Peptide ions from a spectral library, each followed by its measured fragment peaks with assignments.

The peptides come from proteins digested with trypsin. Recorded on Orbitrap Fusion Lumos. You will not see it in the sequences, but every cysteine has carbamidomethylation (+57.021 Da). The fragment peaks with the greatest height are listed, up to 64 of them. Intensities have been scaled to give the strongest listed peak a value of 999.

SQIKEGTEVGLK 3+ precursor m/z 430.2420
115.0859	37	?
119.0816	40	?
120.0804	175	?
129.1018	999	y1-H2O
130.0856	245	y1-NH3
136.0753	185	?
136.0855	36	?
143.1180	57	?
147.1124	371	y1
157.1320	41	?
158.0924	47	?
169.0595	41	?
173.1284	55	?
175.1187	253	?
176.1199	37	?
181.0603	131	?
183.1121	52	?
183.1493	44	?
185.0926	45	?
185.1643	82	?
187.1440	40	?
190.6530	31	?
195.0765	39	?
197.1288	51	?
198.0868	43	b2-H2O
208.9525	71	?
215.1384	47	?
216.0975	255	b2
230.1129	38	?
237.1226	41	?
239.1142	41	?
240.1367	40	?
242.1854	54	y2-H2O
244.1373	37	?
248.1616	53	?
255.1427	39	?
258.1431	51	?
260.1964	110	y2
304.1644	31	?
306.4780	34	?
317.2183	232	y3
342.0185	64	?
359.0281	88	?
360.0288	355	?
371.2306	42	internal IKE
398.2009	47	?
416.2870	167	y4
444.4045	37	?
472.2625	81	y9-NH3²⁺
480.7715	139	y9²⁺
482.2621	53	?
490.2274	68	?
521.2832	48	?
529.2912	71	?
529.7994	43	?
545.3300	67	y5
574.3214	40	?
591.3242	179	?
685.3801	64	?
703.3985	178	y7
814.4299	93	y8-H2O
815.4205	62	y8-NH3
832.4376	316	y8
960.5419	42	y9
Reliability: secure

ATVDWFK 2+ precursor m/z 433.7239
100.0757	490	?
101.0710	55	?
102.0551	42	?
110.0601	184	?
110.0713	87	?
120.0809	584	imm F
127.0867	231	?
129.1024	409	y1-H2O
130.0651	72	?
130.0864	230	y1-NH3
136.0759	478	?
143.1180	52	?
145.0973	874	a2
147.1130	472	y1
155.0819	143	b2-H2O
155.1180	45	?
158.0930	53	?
159.0920	999	imm W
170.0605	39	?
173.0924	507	b2
173.1287	501	internal TV-CO
175.1193	196	?
183.1132	208	internal TV-H2O
183.1493	39	?
187.0873	68	?
199.1077	47	?
201.1237	170	internal TV
215.1035	72	internal VD
229.1553	38	?
233.1650	43	?
234.1262	38	?
235.1451	42	?
254.1508	78	b3-H2O
255.1458	50	?
260.1974	52	?
274.1194	197	internal DW-CO
276.1714	102	y2-H2O
284.1031	54	?
289.1341	40	?
294.1820	912	y2
302.1142	416	internal DW
306.1608	179	internal WF-CO
316.1523	118	internal TVD
334.1544	94	internal WF
383.1722	45	?
401.1825	302	internal VDW
449.1842	56	internal DWF
464.2803	155	?
474.2347	38	?
480.2609	612	y3
484.2212	40	?
502.2339	78	internal TVDW
519.8007	37	?
520.2571	43	?
528.8022	245	?
577.3268	155	?
578.2654	64	y4-NH3
587.3292	99	?
595.2878	976	y4
607.3108	39	?
694.3558	789	y5
777.3928	38	y6-H2O
795.4025	234	y6
805.3870	65	?
Reliability: secure

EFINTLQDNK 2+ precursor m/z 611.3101
120.0806	810	imm F
129.1020	493	y1-H2O
130.0860	88	y1-NH3
136.0755	165	?
143.1176	112	?
147.1126	184	y1
159.0918	57	?
165.1021	91	?
171.1124	67	?
175.1188	125	?
183.1129	45	?
186.0910	76	?
197.1283	70	?
199.0712	51	?
201.1232	75	?
211.1073	53	?
214.1550	56	internal LQ-CO
216.0982	57	internal NT
217.0816	46	?
226.1190	40	?
228.1344	197	internal IN
242.1495	79	internal LQ
244.0931	47	internal QD
249.1235	889	a2
258.1452	75	?
277.1187	999	b2
308.1068	65	?
339.1671	50	?
353.1832	42	?
357.1771	67	internal LQD
362.2039	197	a3
376.1872	90	y3
379.1441	41	?
414.7149	69	?
418.2196	42	?
468.2116	54	?
477.2317	247	?
508.1853	41	?
522.2678	45	?
554.2565	47	?
587.2784	75	b5-H2O
588.2643	156	b5-NH3
602.2914	282	?
605.2895	265	b5
650.3573	48	?
700.3544	40	b6-H2O
715.3699	75	?
718.3734	587	b6
728.3517	51	?
785.8672	47	?
828.4202	138	b7-H2O
829.4055	374	b7-NH3
834.4340	101	?
835.4373	174	?
844.4141	58	?
846.4318	304	b7
910.4625	67	?
915.4551	170	?
928.4717	55	y8-NH3
945.5011	681	y8
979.4824	60	?
980.4525	60	?
1056.5314	56	?
1074.5459	124	y9-H2O
Reliability: probable
Next best: FEINTLQDNK (outside chance)

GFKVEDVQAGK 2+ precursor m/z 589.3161
110.0704	64	?
117.1011	38	?
120.0797	140	imm F
129.1012	999	y1-H2O
129.1125	38	?
130.0851	76	y1-NH3
131.1167	52	?
133.0601	28	?
136.0746	125	?
143.1168	198	?
147.1117	170	y1
159.0766	30	?
171.1115	188	?
175.1179	76	?
177.1010	175	a2
183.1481	37	?
204.1331	122	y2
211.1066	43	?
228.1329	63	?
233.1637	49	?
234.1435	69	?
242.1489	138	?
275.1703	148	y3
284.1958	45	?
319.1589	40	?
344.1432	46	internal VED
385.2196	41	y4-H2O
386.2020	30	y4-NH3
403.2293	101	y4
414.2495	50	b4-H2O
432.2586	139	b4
437.7180	40	?
438.2173	97	?
478.7560	48	y9-NH3²⁺
487.2678	256	y9²⁺
502.2978	97	y5
535.2665	54	?
543.2350	39	?
550.2594	77	?
561.3030	50	b5
571.7936	40	?
606.3071	40	?
617.3254	123	y6
676.3293	52	b6
693.3412	115	?
694.3428	152	?
697.3135	41	?
705.3325	39	?
728.3574	60	y7-H2O
746.3665	439	y7
760.8522	32	?
764.3766	173	?
765.3802	304	?
769.8577	107	?
770.3625	114	?
775.3963	41	b7
825.3748	62	?
845.4343	458	y8
875.4137	93	?
876.4146	165	?
892.4386	47	?
893.4396	129	?
973.5294	114	y9
1006.5237	122	?
Reliability: secure

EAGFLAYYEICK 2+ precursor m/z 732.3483
129.1018	794	y1-H2O
130.0857	296	y1-NH3
133.0607	131	?
136.0754	999	imm Y
143.1178	131	?
147.1123	356	y1
155.0812	177	?
159.0913	382	?
169.1330	151	?
171.1125	141	?
173.0917	410	a2
173.1281	391	?
175.1186	343	?
177.1018	292	?
178.3048	163	?
183.0761	401	b2-H2O
183.1125	135	?
183.1490	151	?
185.0919	135	?
185.1282	142	internal LA
185.1645	181	?
187.0707	162	?
197.1285	129	?
199.1800	142	?
201.0879	134	b2
201.1232	390	?
212.1027	242	?
213.0866	128	?
215.1393	172	?
216.0975	148	?
219.1489	177	?
223.1075	266	?
226.1185	139	?
228.1347	140	?
229.1175	125	?
235.1074	168	internal AY
242.1505	153	?
258.1082	291	b3
276.1338	151	internal AGF
288.2031	149	?
293.1127	275	internal YE
307.1436	781	y2
327.1316	175	internal YY
328.1131	219	?
359.1716	578	?
377.1811	216	?
387.1666	526	b4-H2O
405.1706	170	?
420.2276	395	y3
456.1761	158	internal YYE
500.2490	171	b5-H2O
527.2162	254	internal AYYE
549.2711	312	y4
640.2994	201	?
712.3322	528	y5
875.3955	658	y6
887.4910	131	?
890.4649	262	?
911.4433	153	?
934.4733	175	?
946.4321	956	y7
1059.5160	558	y8
1106.5388	143	?
1263.6088	249	y10
Reliability: secure